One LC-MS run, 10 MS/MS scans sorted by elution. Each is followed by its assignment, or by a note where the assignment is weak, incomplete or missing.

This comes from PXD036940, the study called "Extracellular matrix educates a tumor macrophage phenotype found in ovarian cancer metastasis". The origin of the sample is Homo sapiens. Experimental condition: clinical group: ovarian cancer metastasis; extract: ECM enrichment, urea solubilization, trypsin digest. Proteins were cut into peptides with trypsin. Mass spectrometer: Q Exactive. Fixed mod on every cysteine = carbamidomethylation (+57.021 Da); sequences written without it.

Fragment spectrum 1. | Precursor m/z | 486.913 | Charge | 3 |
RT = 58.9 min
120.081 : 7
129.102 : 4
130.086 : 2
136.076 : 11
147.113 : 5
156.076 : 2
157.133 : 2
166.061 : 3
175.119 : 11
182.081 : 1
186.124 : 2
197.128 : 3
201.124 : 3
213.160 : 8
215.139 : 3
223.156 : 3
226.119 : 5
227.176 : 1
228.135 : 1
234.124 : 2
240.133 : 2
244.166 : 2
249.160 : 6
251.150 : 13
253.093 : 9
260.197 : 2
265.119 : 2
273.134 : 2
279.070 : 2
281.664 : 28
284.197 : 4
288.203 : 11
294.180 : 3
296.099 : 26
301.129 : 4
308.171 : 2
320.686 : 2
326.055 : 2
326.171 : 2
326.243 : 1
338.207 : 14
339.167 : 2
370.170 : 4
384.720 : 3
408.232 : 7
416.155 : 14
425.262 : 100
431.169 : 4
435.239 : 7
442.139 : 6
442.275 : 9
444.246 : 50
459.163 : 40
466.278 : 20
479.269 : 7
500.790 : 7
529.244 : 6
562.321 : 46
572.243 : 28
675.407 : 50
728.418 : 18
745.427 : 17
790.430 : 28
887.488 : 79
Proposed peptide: [+43.0058]-DHYLPDLHHLR [strong, 90%]
Calculated monoisotopic mass: 1457.7164 Da; Organism: Homo sapiens
Identified fragments: 175.119 [y1] | 288.203 [y2] | 425.262 [y3] | 562.321 [y4] | 281.664 [y4^2+] | 675.407 [y5] | 338.207 [y5^2+] | 790.430 [y6] | 887.488 [y7] | 444.246 [y7^2+] | 500.790 [y8^2+] | 296.099 [b2] | 459.163 [b3] | 572.243 [b4] | 408.232 [y3-NH3] | 435.239 [y7-H2O^2+] | 431.169 [a3] | 223.156 [internal LH-CO] | 251.150 [internal LH] | 273.134 [internal HY-CO] | 301.129 [internal HY] | 326.171 [internal LPD] | 136.076 [immonium Y]

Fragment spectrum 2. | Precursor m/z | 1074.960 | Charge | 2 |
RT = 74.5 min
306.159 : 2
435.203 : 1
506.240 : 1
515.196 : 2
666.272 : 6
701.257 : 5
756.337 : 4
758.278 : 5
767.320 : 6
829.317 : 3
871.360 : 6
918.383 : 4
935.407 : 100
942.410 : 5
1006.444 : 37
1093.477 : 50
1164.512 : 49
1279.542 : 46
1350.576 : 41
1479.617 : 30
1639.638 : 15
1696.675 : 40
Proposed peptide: [+43.0058]-ALGPAGCEADASAPATCAEMR [weak, 60%]
Identified fragments: 306.159 [y2] | 435.203 [y3] | 506.240 [y4] | 666.272 [y5] | 767.320 [y6] | 935.407 [y8] | 1006.444 [y9] | 1093.477 [y10] | 1164.512 [y11] | 1279.542 [y12] | 1350.576 [y13] | 1479.617 [y14] | 1639.638 [y15] | 1696.675 [y16] | 918.383 [y8-NH3]

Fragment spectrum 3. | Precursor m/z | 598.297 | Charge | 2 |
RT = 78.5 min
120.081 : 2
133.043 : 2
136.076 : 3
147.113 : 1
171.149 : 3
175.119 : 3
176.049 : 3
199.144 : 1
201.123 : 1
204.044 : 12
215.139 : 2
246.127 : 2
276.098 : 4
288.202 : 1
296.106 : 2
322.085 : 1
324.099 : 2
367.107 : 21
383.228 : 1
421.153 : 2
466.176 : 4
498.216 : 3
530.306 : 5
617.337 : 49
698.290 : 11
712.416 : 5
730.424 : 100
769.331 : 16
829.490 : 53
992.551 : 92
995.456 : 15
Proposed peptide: [+43.0058]-CYVLSQNLR [strong, 90%]
Calculated monoisotopic mass: 1194.5815 Da; Organism: Homo sapiens
Identified fragments: 175.119 [y1] | 288.202 [y2] | 530.306 [y4] | 617.337 [y5] | 730.424 [y6] | 829.490 [y7] | 992.551 [y8] | 204.044 [b1] | 367.107 [b2] | 466.176 [b3] | 712.416 [y6-H2O] | 176.049 [a1] | 201.123 [internal LS] | 133.043 [immonium C(cam)] | 136.076 [immonium Y]

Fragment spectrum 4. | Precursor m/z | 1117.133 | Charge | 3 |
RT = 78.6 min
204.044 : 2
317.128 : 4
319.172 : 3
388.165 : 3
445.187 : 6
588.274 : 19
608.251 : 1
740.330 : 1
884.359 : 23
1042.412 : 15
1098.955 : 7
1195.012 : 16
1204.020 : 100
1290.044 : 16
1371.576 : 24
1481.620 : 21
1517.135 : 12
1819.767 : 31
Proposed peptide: [+43.0058]-CLAGYYGDPIIGSGDHCRPCPCPDGPDSGR [weak, 40%]
Identified fragments: 319.172 [y3] | 588.274 [y6] | 884.359 [y15^2+] | 1042.412 [y19^2+] | 1098.955 [y20^2+] | 1204.020 [y22^2+] | 1290.044 [y24^2+] | 1371.576 [y25^2+] | 1481.620 [y27^2+] | 1517.135 [y28^2+] | 204.044 [b1] | 317.128 [b2] | 388.165 [b3] | 445.187 [b4] | 608.251 [b5] | 1195.012 [y22-H2O^2+]

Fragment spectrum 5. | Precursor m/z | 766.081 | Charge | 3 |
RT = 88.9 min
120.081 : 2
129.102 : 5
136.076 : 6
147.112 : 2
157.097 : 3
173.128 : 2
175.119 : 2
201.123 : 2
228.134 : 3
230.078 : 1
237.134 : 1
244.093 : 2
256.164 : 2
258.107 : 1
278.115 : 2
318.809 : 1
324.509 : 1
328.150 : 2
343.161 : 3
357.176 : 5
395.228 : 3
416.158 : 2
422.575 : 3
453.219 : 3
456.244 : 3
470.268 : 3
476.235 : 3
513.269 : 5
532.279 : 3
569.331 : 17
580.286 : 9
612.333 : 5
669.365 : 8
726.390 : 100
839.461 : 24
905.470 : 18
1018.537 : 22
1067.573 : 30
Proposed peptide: [+43.0058]-IINEVKPTEIYNLGAQSHVK [weak, 40%]
Identified fragments: 147.112 [y1] | 470.268 [y4] | 669.365 [y6] | 726.390 [y7] | 839.461 [y8] | 157.097 [b1] | 513.269 [b4] | 612.333 [b5] | 1067.573 [b9] | 905.470 [b16-NH3^2+] | 129.102 [a1] | 228.134 [internal IN] | 237.134 [internal HV] | 244.093 [internal NE] | 278.115 [internal YN] | 328.150 [internal PTE] | 343.161 [internal NEV] | 357.176 [internal INE] | 456.244 [internal INEV] | 136.076 [immonium Y]

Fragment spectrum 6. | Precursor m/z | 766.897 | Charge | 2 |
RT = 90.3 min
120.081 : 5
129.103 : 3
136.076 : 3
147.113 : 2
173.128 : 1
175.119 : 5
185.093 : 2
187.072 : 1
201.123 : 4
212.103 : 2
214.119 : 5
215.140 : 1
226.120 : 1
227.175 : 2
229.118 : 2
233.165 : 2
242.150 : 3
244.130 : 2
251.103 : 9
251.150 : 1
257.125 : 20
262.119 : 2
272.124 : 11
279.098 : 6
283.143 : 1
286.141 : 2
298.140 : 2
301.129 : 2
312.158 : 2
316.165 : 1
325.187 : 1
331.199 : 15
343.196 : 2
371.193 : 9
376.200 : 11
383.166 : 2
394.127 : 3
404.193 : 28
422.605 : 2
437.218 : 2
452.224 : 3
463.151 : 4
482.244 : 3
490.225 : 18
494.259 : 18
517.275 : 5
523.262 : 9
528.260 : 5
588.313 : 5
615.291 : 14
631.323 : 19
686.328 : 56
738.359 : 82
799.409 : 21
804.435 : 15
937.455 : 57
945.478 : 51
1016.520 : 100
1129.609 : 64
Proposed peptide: [+43.0058]-VNFLASNIHYPSK [strong, 85%]
Calculated monoisotopic mass: 1531.7783 Da; Organism: Homo sapiens
Identified fragments: 147.113 [y1] | 331.199 [y3] | 494.259 [y4] | 631.323 [y5] | 945.478 [y8] | 1016.520 [y9] | 1129.609 [y10] | 257.125 [b2] | 404.193 [b3] | 517.275 [b4] | 588.313 [b5] | 129.103 [y1-H2O] | 376.200 [a3] | 185.093 [internal PS] | 251.150 [internal IH] | 262.119 [internal NF] | 301.129 [internal HY] | 452.224 [internal SNIH] | 528.260 [internal NIHY] | 120.081 [immonium F] | 136.076 [immonium Y]

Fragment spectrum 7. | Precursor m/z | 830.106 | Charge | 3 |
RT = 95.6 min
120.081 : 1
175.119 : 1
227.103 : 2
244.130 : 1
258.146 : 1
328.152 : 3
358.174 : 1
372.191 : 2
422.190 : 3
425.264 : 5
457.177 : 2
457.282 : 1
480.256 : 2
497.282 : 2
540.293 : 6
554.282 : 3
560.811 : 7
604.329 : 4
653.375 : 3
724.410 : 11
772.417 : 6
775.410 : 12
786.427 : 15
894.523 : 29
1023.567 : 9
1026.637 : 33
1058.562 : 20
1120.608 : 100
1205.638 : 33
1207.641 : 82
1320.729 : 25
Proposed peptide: GAEPETIVNSGLISPEGLAIDHIR [strong, 90%]
Calculated monoisotopic mass: 2487.2969 Da; Organism: Homo sapiens
Identified fragments: 175.119 [y1] | 425.264 [y3] | 540.293 [y4] | 653.375 [y5] | 724.410 [y6] | 894.523 [y8] | 1023.567 [y9] | 1120.608 [y10] | 560.811 [y10^2+] | 1207.641 [y11] | 604.329 [y11^2+] | 1320.729 [y12] | 1058.562 [y20-H2O^2+] | 227.103 [internal EP] | 258.146 [internal SGL] | 328.152 [internal PET] | 358.174 [internal VNSG] | 372.191 [internal NSGL]

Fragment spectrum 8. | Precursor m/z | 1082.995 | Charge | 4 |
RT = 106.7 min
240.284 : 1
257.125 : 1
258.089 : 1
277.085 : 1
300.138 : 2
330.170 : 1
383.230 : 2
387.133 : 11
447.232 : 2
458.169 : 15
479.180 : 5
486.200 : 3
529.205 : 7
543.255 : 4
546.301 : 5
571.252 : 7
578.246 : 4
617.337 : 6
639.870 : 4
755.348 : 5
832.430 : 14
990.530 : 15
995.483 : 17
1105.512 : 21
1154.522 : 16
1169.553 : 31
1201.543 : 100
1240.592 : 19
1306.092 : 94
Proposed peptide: TTM[+15.9949]EVQQATAPMAN[+0.9840]NLTNWSQNLQHFDSSAYNTAVNSAR [very weak, 35%]; alternatively TTM[+15.9949]EVQQATAPMANN[+0.9840]LTNWSQNLQHFDSSAYNTAVNSAR [very weak, 25%]; alternatively TTM[+15.9949]EVQQATAPMANNLTN[+0.9840]WSQNLQHFDSSAYNTAVNSAR [very weak, 10%]; alternatively TTM[+15.9949]EVQQ[+0.9840]ATAPMANNLTNWSQNLQHFDSSAYNTAVNSAR [very weak, 10%]
Identified fragments (first sequence): 447.232 [y4] | 546.301 [y5] | 617.337 [y6] | 832.430 [y8] | 995.483 [y9] | 1240.592 [y12] | 1105.512 [y20^2+] | 1306.092 [y23^2+] | 479.180 [b4] | 578.246 [b5] | 257.125 [internal QQ] | 277.085 [internal M[+15.9949]E] | 300.138 [internal APM] | 529.205 [internal PMAN[+0.9840]N]

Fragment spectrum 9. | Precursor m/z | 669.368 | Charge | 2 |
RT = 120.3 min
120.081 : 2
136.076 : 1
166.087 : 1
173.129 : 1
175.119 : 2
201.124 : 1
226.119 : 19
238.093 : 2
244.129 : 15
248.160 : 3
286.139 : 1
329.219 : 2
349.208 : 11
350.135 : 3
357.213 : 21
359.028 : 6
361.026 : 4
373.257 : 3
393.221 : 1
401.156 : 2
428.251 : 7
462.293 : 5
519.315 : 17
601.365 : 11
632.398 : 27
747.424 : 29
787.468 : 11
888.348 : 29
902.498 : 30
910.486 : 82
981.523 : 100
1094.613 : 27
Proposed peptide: [+43.0058]-SLLAYDLGLTTK [strong, 85%]
Calculated monoisotopic mass: 1336.7238 Da; Organism: Homo sapiens
Identified fragments: 248.160 [y2] | 349.208 [y3] | 462.293 [y4] | 519.315 [y5] | 632.398 [y6] | 747.424 [y7] | 910.486 [y8] | 981.523 [y9] | 1094.613 [y10] | 244.129 [b2] | 357.213 [b3] | 428.251 [b4] | 226.119 [b2-H2O] | 329.219 [a3] | 286.139 [internal DLG] | 350.135 [internal AYD] | 136.076 [immonium Y]

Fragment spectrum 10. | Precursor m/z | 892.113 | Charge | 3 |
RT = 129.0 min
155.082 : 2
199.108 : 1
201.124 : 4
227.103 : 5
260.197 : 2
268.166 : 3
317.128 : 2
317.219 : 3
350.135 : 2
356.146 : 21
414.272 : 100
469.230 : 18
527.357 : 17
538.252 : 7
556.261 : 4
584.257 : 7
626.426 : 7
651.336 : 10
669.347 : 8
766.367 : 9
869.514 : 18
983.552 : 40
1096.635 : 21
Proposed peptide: DLPEELSLSFN[+0.9840]ATCLNNEVIPGLK [strong, 90%]
Calculated monoisotopic mass: 2673.3207 Da; Organism: Homo sapiens
Identified fragments: 260.197 [y2] | 317.219 [y3] | 414.272 [y4] | 527.357 [y5] | 626.426 [y6] | 869.514 [y8] | 983.552 [y9] | 1096.635 [y10] | 584.257 [b5] | 766.367 [b7-H2O] | 201.124 [a2] | 556.261 [a5] | 155.082 [internal PG] | 199.108 [internal PE-CO] | 227.103 [internal PE] | 268.166 [internal IPG] | 350.135 [internal SFN[+0.9840]] | 356.146 [internal PEE] | 469.230 [internal LPEE] | 669.347 [internal PEELSL]